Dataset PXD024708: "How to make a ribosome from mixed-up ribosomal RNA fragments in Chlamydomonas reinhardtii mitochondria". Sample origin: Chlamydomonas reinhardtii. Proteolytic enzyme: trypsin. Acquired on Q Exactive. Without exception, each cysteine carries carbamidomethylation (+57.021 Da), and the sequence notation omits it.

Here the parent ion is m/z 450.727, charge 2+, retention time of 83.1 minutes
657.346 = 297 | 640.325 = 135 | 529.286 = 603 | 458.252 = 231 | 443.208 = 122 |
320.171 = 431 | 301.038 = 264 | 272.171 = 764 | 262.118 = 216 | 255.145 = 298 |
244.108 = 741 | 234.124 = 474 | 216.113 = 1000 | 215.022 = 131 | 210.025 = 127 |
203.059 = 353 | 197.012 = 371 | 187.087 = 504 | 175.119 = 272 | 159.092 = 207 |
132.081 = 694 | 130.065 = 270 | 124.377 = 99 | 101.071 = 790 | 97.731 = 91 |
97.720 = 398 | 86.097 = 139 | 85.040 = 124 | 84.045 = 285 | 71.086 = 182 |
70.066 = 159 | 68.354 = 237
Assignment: GWQAWPR (0.99)
Modified residues: none | Molecular formula: C43H57N13O9 | Cleavages seen: 5 of 6 | Protein match: Uncharacterized protein (CHLRE_03g145867v5, A0A2K3DVD3) | Residues the ladder does not order: G1-W2
Fragment assignments:
P immonium 70.066
Q-NH3 immonium 84.045
Q immonium 101.071
W immonium 159.092
y1 175.119
a2 216.113
b2 244.108
y2-NH3 255.145
y2 272.171
b4 443.208
y3 458.252
y4 529.286
y5-NH3 640.325
y5 657.346